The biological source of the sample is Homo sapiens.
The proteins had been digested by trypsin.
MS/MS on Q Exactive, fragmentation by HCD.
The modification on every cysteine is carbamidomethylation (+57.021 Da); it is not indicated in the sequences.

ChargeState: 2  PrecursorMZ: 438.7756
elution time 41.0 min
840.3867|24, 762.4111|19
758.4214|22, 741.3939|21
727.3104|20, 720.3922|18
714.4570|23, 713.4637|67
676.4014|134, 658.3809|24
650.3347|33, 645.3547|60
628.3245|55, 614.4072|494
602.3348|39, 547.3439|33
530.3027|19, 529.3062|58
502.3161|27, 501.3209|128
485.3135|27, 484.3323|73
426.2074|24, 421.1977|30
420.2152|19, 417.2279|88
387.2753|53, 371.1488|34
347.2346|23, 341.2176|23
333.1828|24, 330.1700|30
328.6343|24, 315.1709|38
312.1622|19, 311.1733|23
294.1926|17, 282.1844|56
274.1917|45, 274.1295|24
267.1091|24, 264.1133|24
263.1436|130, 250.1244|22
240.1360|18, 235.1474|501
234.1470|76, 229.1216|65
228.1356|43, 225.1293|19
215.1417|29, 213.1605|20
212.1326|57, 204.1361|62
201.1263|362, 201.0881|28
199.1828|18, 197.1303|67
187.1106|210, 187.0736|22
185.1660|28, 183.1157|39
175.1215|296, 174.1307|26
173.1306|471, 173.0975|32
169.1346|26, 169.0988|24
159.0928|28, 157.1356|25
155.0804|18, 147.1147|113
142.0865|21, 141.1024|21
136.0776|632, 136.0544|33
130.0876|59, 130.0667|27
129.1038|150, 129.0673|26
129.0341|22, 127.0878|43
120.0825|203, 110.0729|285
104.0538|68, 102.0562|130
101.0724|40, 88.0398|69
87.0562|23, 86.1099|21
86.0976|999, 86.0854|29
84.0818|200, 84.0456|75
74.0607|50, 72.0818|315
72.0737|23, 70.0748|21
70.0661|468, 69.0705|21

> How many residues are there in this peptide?
The peptide has 7 residues.

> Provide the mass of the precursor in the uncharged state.
The value is 875.537 Da, the product of (m/z − 1.00728) and 2.

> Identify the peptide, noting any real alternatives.
YVLNIVR
How sure: 0.98

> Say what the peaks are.
175.1215 → y1
274.1917 → y2
387.2753 → y3
501.3209 → y4
614.4072 → y5
263.1436 → b2
235.1474 → a2
185.1660 → VL-CO internal
213.1605 → VL internal
228.1356 → LN internal
72.0818 → imm(V)
86.0976 → imm(L/I)
87.0562 → imm(N)
136.0776 → imm(Y)

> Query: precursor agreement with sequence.
The error is +15.7 ppm, given a calculated m/z of 438.7687.